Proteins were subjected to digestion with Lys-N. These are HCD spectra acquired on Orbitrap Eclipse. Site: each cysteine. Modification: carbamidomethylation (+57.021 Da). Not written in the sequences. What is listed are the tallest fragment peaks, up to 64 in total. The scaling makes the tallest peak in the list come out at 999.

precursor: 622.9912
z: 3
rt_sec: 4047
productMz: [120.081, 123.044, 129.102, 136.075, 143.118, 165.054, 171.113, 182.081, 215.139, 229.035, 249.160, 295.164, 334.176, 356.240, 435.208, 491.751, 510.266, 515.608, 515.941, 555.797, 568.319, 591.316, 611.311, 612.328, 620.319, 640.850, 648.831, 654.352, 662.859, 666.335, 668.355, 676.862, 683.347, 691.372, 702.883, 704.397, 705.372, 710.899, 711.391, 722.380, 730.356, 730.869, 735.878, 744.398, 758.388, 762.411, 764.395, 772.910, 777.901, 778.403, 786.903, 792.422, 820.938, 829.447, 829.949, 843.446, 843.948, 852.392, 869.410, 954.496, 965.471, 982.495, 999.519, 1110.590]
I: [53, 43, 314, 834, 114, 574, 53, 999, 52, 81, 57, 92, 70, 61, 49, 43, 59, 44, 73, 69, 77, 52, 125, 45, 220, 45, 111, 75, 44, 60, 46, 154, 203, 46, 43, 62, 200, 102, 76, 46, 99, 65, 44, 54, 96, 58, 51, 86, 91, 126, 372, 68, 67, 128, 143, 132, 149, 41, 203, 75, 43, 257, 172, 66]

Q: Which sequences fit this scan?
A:
1) KARPDDGELKELYGLY | firm

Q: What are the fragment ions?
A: y1 (182.081), Y immonium (136.075), b14^2+ (786.903), b9 (982.495), b11^2+ (620.319), b6 (683.347), b8 (869.410), b12^2+ (676.862), b15^2+ 13C (843.948), b15^2+ (843.446), b14-H2O^2+ 13C (778.403), b11-H2O^2+ (611.311), internal GL-CO (143.118), b13^2+ (758.388), y2 (295.164), b14-H2O^2+ (777.901), b5 (568.319), a9 (954.496), y3-H2O (334.176), b10^2+ (555.797), b10 (1110.590), b3 (356.240), internal GL (171.113), b8^2+ (435.208), b12-NH3^2+ (668.355), b9-NH3 (965.471), b9^2+ (491.751), b8-NH3 (852.392)

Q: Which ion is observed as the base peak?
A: m/z 182.081: y1, the last residue (Y), charge 1+.